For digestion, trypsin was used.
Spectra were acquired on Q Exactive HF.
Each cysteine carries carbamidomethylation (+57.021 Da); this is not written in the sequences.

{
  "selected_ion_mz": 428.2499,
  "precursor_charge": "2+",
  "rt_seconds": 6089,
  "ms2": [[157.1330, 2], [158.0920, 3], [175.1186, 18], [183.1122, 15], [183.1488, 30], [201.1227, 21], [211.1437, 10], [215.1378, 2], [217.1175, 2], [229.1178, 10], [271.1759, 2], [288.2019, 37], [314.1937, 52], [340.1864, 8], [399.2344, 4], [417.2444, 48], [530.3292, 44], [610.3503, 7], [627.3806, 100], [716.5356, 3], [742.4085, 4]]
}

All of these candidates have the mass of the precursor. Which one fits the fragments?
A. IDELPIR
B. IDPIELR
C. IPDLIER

B.

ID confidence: 0.95
Annotation: y1-NH3 158.0920; y1 175.1186; PI-CO internal 183.1488; a2 201.1227; PI internal 211.1437; b2 229.1178; y2-NH3 271.1759; y2 288.2019; y5^2 314.1937; PIE internal 340.1864; y3-H2O 399.2344; y3 417.2444; y4 530.3292; y5-NH3 610.3503; y5 627.3806; y6 742.4085